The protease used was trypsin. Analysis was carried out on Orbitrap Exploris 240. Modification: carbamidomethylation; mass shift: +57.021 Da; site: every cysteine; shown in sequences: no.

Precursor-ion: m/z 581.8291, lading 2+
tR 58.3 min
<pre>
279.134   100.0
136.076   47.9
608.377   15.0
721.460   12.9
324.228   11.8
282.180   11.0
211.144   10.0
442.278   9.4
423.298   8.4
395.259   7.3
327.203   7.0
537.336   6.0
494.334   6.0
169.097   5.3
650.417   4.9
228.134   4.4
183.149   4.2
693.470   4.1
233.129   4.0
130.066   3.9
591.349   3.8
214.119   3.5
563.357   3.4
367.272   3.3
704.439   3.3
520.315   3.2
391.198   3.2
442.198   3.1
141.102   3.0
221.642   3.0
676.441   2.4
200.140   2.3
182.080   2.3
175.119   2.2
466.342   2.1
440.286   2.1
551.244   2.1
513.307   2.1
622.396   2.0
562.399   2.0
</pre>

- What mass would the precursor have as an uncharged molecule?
  It comes to 1161.644 Da, via (m/z − 1.00728) × 2.

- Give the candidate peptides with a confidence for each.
  APLLVNIYPY - 99%

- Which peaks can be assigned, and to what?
  136.076,imm Y
141.102,a2
169.097,b2
182.080,y1
183.149,int(PL-CO)
200.140,int(NI-CO)
211.144,int(PL)
214.119,int(VN)
228.134,int(NI)
279.134,y2
282.180,b3
324.228,int(PLL)
327.203,int(LVN)
367.272,a4
391.198,int(NIY)
395.259,b4
423.298,int(PLLV)
440.286,int(LLVN)
442.198,y3
466.342,a5
494.334,b5
537.336,int(PLLVN)
591.349,b6-NH3
608.377,b6
693.470,a7
704.439,b7-NH3
721.460,b7

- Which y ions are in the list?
  y1, y2 and y3.